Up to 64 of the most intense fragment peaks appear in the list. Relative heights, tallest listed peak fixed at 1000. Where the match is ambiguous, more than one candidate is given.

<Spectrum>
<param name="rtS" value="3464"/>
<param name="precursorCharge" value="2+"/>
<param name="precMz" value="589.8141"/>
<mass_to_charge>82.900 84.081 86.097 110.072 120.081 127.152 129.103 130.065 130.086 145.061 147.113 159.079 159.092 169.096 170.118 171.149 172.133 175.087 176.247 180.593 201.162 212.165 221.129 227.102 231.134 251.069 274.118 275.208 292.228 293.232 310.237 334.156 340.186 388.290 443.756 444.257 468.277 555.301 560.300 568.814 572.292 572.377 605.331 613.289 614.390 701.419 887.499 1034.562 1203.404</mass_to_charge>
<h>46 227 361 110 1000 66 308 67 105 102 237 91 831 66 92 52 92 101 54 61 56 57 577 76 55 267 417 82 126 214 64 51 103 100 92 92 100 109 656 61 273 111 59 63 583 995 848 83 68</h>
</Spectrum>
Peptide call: [Carbamyl]-TFWSPELKK
Match confidence: secure
Modifications: carbamylation on the N-terminus
Formula: C56H83N13O15
Precursor mass error: +0.4 ppm
Share of listed intensity explained: 63%
Cleavages seen: 7 of 8
Peak identities: 84.081 Imm-K-NH3, 86.097 Imm-L/I, 120.081 Imm-F, 129.103 y1-H2O, 130.086 y1-NH3, 145.061 b1, 147.113 y1, 159.092 Imm-W, 227.102 internal PE, 274.118 b2-H2O, 275.208 y2, 334.156 internal FW, 340.186 internal PEL, 388.290 y3, 444.257 y7^2, 614.390 y5, 701.419 y6, 887.499 y7, 1034.562 y8

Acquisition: organism=Homo sapiens. Recorded for this sample: strain: U2OS; extract: His10-SUMO-2 conjugate purification (denaturing). Peptides were produced with trypsin as the protease. The spectra were recorded with HCD fragmentation.